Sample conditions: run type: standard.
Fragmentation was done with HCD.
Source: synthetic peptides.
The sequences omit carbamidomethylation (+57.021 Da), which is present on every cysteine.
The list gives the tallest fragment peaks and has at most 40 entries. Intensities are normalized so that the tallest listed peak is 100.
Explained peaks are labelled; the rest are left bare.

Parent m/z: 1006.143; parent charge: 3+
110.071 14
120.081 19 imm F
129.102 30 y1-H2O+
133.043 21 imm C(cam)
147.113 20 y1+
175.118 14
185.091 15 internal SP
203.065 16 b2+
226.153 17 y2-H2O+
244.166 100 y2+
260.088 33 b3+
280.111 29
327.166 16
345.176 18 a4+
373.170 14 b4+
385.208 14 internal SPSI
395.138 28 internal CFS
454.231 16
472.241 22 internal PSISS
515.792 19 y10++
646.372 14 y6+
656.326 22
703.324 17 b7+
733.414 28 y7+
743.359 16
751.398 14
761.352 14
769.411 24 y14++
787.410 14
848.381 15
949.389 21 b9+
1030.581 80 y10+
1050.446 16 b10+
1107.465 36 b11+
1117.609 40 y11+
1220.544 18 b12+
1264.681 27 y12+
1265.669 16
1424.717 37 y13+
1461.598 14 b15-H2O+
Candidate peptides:
#1 SDGLSKDMDTGLGDSICFSPSISSTTIPK [0.99]
Molecular formula: C126H206N32O49S2 | Intensity explained: 79% | Bond coverage: 17 of 28